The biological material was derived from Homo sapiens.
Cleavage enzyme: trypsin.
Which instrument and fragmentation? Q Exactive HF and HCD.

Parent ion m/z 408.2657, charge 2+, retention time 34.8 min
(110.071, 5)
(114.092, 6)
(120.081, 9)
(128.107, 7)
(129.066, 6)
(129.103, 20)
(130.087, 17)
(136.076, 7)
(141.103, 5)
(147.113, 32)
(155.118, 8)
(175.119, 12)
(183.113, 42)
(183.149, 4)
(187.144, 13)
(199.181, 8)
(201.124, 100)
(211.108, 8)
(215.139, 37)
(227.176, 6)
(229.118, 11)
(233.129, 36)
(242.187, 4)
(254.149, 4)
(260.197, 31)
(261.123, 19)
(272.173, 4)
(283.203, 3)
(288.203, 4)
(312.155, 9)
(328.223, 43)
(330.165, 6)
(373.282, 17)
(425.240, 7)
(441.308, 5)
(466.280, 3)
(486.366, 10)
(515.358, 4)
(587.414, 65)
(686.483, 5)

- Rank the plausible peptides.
  (ac)-SVTLLIK (good, 90%)

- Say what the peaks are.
  129.103 [y1-H2O]; 130.087 [y1-NH3]; 147.113 [y1]; 187.144 [TL-CO internal]; 199.181 [LL-CO internal]; 201.124 [a2]; 211.108 [b2-H2O]; 215.139 [TL internal]; 227.176 [LL internal]; 229.118 [b2]; 242.187 [y2-H2O]; 260.197 [y2]; 312.155 [b3-H2O]; 328.223 [TLL internal]; 330.165 [b3]; 373.282 [y3]; 425.240 [b4-H2O]; 441.308 [TLLI internal]; 486.366 [y4]; 587.414 [y5]; 686.483 [y6]

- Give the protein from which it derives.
  T-complex protein 1 subunit zeta (CCT6A, P40227), residues 371 to 377.

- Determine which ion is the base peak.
  That's a2 at m/z 201.124, in other words the first 2 residues (SV), charge 1+, minus CO.

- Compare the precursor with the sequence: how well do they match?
  Error in ppm: +0.5 (calculated m/z 408.2655).